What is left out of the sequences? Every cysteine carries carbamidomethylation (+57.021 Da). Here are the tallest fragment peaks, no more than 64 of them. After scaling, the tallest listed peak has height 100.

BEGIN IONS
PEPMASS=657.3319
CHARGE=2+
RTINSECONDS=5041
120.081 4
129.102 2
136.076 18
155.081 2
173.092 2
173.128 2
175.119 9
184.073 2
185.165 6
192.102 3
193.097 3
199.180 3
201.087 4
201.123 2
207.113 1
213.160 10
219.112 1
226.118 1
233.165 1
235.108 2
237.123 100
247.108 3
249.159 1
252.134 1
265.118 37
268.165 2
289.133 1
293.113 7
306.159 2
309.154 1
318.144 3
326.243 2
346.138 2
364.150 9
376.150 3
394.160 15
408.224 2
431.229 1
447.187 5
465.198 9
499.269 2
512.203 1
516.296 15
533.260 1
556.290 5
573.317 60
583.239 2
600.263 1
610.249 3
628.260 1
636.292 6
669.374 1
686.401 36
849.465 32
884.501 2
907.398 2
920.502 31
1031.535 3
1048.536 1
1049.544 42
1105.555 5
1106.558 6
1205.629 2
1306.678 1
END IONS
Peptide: TYEAYLGPLMR (prob. 0.99)
Elemental formula: C60H92N14O17S; Precursor error: +0.5 ppm; Organism: Phaffia rhodozyma; Precursor neutral mass: 1312.649 Da; Stretches of unproven order: T1-Y2, P8-L9
Assigned peaks: 175.119 = y1; 306.159 = y2; 516.296 = y4; 573.317 = y5; 686.401 = y6; 849.465 = y7; 920.502 = y8; 1049.544 = y9; 265.118 = b2; 394.160 = b3; 465.198 = b4; 628.260 = b5; 289.133 = y2-NH3; 499.269 = y4-NH3; 556.290 = y5-NH3; 669.374 = y6-NH3; 1031.535 = y9-H2O; 247.108 = b2-H2O; 376.150 = b3-H2O; 447.187 = b4-H2O; 610.249 = b5-H2O; 237.123 = a2; 600.263 = a5; 155.081 = internal GP; 173.092 = internal EA-CO; 201.087 = internal EA; 207.113 = internal AY-CO; 235.108 = internal AY; 268.165 = internal LGP; 293.113 = internal YE; 346.138 = internal YEA-H2O; 364.150 = internal YEA; 431.229 = internal YLGP; 136.076 = immonium Y

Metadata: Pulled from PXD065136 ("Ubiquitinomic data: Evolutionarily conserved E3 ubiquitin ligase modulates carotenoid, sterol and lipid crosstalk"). The sample was taken from Phaffia rhodozyma. The sample: strain: CBS 6938; material: cells; time: 12 h culture; extract: K-ε-GG ubiquitin remnant peptide enrichment. The peptides result from digestion with trypsin. Instrument: Q Exactive HF-X (fragmentation by HCD).